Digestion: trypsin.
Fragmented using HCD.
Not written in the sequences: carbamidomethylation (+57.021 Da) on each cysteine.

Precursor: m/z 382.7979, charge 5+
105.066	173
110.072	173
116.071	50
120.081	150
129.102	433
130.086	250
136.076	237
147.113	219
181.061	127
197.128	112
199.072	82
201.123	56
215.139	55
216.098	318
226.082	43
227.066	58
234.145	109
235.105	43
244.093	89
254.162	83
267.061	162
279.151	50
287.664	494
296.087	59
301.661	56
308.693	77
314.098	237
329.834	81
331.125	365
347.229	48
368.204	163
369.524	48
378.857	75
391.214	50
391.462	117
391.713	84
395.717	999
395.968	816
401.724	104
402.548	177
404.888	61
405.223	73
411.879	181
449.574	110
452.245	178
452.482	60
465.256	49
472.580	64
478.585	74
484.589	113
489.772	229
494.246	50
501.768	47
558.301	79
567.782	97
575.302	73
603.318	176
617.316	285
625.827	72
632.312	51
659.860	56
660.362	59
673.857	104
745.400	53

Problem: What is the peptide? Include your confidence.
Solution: SQDPRNPHNDRFVLSK
ID confidence: almost certain

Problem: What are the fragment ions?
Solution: 147.113: y1; 234.145: y2; 347.229: y3; 489.772: y8^2; 558.301: y9^2; 404.888: y10^3; 216.098: b2; 331.125: b3; 129.102: y1-H2O; 130.086: y1-NH3; 215.139: y4-NH3^2; 199.072: b2-NH3; 314.098: b3-NH3; 368.204: internal PRN; 465.256: internal PRNP; 110.072: imm(H); 120.081: imm(F); 405.223: y10^3+i